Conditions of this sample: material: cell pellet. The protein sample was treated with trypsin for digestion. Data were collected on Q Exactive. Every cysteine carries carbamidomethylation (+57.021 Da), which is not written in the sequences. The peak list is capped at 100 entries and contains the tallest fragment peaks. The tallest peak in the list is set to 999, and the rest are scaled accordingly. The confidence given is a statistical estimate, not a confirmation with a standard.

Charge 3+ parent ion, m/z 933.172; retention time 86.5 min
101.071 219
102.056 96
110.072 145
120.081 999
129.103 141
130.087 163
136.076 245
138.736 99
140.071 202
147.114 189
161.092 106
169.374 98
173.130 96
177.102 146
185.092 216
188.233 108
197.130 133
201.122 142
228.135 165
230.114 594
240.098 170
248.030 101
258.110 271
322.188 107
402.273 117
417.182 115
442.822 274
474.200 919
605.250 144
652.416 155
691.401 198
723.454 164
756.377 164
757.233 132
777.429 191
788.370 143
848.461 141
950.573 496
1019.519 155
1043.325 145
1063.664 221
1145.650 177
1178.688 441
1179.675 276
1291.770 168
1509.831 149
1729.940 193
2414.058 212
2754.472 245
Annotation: 101.071 is a1; 102.056 is E immonium; 110.072 is H immonium; 120.081 is F immonium; 129.103 is y1-H2O; 130.087 is y1-NH3; 147.114 is y1; 228.135 is int(VQ); 230.114 is b2; 240.098 is int(QE-H2O); 258.110 is int(QE); 322.188 is int(IAH); 402.273 is y4; 417.182 is b4-NH3; 474.200 is b5-NH3; 605.250 is b6-NH3; 652.416 is y6; 723.454 is y7; 788.370 is b8-H2O; 950.573 is y10; 1063.664 is y11; 1145.650 is y23-NH3++; 1178.688 is y12; 1291.770 is y13
Rank 1: QTGFGMLASGSVQEIIDLGGIAHLAAIK, probability 0.90
Modified residues: none | Chemical formula: C124H205N33O38S | Calculated monoisotopic mass: 2796.4844 Da | Share of listed intensity explained: 61% | Backbone bonds with an ion: 9 of 27 | Protein match: Pyruvate:ferredoxin (Flavodoxin) oxidoreductase (nifJ, A0AAE6IUL6) | Residues whose order the peaks leave open: Q1-T2, G3-I15, G19-I21, H23-L24, A25-I27